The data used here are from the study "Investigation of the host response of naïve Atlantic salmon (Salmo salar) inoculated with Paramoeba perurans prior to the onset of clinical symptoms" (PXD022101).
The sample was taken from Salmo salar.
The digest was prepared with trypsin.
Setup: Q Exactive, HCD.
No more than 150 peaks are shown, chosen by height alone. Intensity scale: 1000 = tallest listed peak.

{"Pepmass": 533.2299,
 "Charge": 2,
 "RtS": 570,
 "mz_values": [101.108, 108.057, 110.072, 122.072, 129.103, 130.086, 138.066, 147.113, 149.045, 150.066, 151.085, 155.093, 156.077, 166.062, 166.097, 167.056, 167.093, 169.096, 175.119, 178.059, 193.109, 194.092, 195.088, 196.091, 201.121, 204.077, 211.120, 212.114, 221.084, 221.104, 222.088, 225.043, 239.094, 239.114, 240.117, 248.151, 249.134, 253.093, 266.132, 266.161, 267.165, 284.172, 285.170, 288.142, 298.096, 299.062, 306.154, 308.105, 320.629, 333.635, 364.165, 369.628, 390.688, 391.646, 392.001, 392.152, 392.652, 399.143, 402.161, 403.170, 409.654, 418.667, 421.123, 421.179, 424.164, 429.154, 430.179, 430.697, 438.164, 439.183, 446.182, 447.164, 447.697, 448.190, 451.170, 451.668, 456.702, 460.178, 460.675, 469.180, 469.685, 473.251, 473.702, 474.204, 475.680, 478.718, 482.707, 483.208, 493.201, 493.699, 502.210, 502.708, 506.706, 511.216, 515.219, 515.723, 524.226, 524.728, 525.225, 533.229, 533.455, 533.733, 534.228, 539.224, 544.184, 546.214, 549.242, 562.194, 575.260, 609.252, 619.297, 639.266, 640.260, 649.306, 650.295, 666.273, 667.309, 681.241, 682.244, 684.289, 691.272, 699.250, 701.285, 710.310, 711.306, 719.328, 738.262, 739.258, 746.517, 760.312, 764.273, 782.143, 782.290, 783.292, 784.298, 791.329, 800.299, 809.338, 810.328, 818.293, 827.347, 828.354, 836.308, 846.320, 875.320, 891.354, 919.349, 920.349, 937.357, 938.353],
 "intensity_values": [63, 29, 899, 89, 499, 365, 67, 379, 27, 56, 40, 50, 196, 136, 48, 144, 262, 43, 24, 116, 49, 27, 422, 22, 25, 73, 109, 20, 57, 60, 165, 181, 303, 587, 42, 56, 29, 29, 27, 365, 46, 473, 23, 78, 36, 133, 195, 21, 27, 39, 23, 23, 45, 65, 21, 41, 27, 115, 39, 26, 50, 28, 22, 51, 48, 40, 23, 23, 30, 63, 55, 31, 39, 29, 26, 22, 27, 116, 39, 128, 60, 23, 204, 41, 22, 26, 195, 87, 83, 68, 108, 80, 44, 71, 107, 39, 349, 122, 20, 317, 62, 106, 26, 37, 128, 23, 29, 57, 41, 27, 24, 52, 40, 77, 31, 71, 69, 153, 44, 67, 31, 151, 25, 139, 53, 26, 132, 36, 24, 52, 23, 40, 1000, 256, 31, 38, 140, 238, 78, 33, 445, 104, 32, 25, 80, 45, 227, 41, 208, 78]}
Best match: THC[Carbamidomethyl]FVDHK with a sodium ion in place of a proton (+21.982 Da) (unlocalised) - highly likely
Observed mass: 1064.445 Da
Peak annotations:
* 782.290 = b6
* 110.072 = immonium H
* 239.114 = b2
* 129.103 = y1-H2O
* 284.172 = y2
* 827.347 = y6
* 147.113 = y1
* 130.086 = y1-NH3
* 266.161 = y2-H2O
* 524.226 = p-H2O^2
* 533.229 = p^2
* 783.292 = b6 13C
* 809.338 = y6-H2O
* 919.349 = b7
* 473.702 = y7-H2O^2
* 482.707 = y7^2
* 544.184 = internal C[Carbamidomethyl]FVD[Cation:Na]
* 524.728 = p-H2O^2 13C
* 460.178 = b7^2
* 399.143 = b3
* 211.120 = a2
* 533.733 = p^2 13C
* 828.354 = y6 13C
* 483.208 = y7^2 13C
* 810.328 = y6-NH3
* 649.306 = y5-H2O
* 391.646 = b6^2
* 101.108 = immonium K
* 221.104 = b2-H2O
* 421.179 = y3
* 267.165 = y2-H2O 13C
* 891.354 = a7
* 240.117 = b2 13C
* 392.152 = b6^2 13C
* 920.349 = b7 13C
* 474.204 = y7-H2O^2 13C
* 298.096 = internal HC[Carbamidomethyl]
* 650.295 = y5-NH3
* 784.298 = b6 13C2
* 392.652 = b6^2 13C2
* 403.170 = y3-H2O
* 451.170 = b7-H2O^2
* 546.214 = b4
* 764.273 = b6-H2O
* 451.668 = b7-H2O^2 13C
* 308.105 = internal C[Carbamidomethyl]F
* 525.225 = p-H2O^2 13C2